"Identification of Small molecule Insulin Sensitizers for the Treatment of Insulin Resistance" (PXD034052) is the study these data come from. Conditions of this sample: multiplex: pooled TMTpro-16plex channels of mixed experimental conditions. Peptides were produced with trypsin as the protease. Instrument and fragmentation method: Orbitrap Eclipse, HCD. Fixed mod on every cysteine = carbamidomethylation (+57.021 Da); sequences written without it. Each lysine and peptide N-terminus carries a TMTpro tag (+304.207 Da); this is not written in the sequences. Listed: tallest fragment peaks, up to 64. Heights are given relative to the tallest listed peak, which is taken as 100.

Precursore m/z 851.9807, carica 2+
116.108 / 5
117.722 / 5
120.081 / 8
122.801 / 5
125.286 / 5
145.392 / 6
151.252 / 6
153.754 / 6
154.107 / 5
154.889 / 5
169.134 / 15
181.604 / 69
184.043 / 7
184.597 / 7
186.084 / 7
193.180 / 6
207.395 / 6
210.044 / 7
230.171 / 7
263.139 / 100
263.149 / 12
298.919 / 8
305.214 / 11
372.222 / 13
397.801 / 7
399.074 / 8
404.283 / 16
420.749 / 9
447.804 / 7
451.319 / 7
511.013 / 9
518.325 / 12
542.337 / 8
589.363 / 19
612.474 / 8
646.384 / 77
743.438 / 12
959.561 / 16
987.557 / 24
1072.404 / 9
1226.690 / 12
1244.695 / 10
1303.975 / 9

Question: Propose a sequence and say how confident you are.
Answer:
- VGGAGPPFLGSPVPF	99%

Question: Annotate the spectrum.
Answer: {"120.081": "immonium F", "263.139": "y2", "305.214": "cleaved tag", "404.283": "b1", "518.325": "b3", "589.363": "b4", "646.384": "b5", "743.438": "b6", "959.561": "a8", "987.557": "b8", "1226.690": "b11-18", "1244.695": "b11"}

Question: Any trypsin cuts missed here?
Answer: Count: 0.

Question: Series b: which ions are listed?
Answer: b1, b3, b4, b5, b6, b8 and b11.